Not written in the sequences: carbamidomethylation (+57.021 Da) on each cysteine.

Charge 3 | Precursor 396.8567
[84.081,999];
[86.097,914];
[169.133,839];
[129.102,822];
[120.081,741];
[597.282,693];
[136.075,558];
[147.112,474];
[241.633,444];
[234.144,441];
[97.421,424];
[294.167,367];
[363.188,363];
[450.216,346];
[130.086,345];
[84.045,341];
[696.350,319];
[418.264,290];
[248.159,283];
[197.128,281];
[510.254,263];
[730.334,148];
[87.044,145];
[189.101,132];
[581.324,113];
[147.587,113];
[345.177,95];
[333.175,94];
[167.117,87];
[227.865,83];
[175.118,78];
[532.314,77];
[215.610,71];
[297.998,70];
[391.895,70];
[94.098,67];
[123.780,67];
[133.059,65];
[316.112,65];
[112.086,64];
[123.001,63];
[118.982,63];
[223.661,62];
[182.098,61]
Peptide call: RHS(+79.97)FYGLTK
Match probability: 0.99
PTMs: phosphorylation on S3; Chemical formula: C51H78N15O16P; Monoisotopic mass: 1187.5489 Da; Precursor mass error: -0.5 ppm; Neutral mass: 1187.548 Da; Residues whose order the peaks leave open: R1-H2, S3-F4, G6-L7
Assignments: 147.112 -> y1+ | 248.159 -> y2+ | 418.264 -> y4+ | 581.324 -> y5+ | 294.167 -> b2+ | 147.587 -> b2++ | 129.102 -> y1-H2O+ | 130.086 -> y1-NH3+ | 363.188 -> b3-H3PO4+ | 182.098 -> b3-H3PO4++ | 510.254 -> b4-H3PO4+ | 730.334 -> b6-H3PO4+ | 84.081 -> imm(K-NH3) | 86.097 -> imm(L/I) | 112.086 -> imm(R-NH3) | 120.081 -> imm(F) | 136.075 -> imm(Y)

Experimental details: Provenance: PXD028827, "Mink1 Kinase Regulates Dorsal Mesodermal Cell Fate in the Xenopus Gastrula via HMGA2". The sample analysed here came from Xenopus tropicalis. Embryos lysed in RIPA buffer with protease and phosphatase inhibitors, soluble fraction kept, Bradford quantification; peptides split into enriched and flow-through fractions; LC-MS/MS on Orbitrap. Conditions of this sample: material: whole embryo lysate, soluble fraction; genotype: mink1 crispant; treatment: Cas9 with mink1 sgRNA injection; time: stage 11.5. These spectra were measured on LTQ Orbitrap Elite.